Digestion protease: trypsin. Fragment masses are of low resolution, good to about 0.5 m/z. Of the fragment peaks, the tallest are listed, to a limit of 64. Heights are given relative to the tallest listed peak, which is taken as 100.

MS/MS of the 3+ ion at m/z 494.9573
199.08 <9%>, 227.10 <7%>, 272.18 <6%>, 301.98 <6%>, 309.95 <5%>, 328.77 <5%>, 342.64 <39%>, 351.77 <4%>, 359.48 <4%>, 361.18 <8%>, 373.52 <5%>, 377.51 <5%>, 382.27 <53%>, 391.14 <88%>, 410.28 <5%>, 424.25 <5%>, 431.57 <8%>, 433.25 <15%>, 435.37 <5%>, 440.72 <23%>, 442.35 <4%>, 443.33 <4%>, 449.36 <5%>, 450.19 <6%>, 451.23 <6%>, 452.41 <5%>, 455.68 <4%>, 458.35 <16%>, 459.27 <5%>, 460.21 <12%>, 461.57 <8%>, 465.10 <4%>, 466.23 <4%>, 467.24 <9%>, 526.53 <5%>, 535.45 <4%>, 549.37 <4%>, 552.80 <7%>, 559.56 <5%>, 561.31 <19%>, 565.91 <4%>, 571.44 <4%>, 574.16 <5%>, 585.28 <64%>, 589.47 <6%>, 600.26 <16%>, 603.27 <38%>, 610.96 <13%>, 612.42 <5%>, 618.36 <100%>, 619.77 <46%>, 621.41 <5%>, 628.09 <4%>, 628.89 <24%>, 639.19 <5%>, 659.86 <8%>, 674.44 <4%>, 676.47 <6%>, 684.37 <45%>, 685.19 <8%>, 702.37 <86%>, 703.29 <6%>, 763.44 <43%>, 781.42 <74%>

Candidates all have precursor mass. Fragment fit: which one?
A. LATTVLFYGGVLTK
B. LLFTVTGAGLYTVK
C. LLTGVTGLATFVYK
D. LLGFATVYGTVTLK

Choice D, LLGFATVYGTVTLK. b and y ions matched: 5 for A, 5 for B, 8 for C and 16 for D.

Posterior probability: 99%
Assignments: 199.08 [a2] | 227.10 [b2] | 342.64 [b7-H2O^2] | 361.18 [y3] | 391.14 [y7^2] | 433.25 [b8^2] | 440.72 [y8^2] | 460.21 [y4] | 561.31 [y5] | 585.28 [b6-H2O] | 600.26 [y11^2] | 603.27 [b6] | 618.36 [y6] | 628.89 [y12^2] | 684.37 [b7-H2O] | 685.19 [b7-H2O M+1] | 702.37 [b7] | 703.29 [b7 M+1] | 781.42 [y7]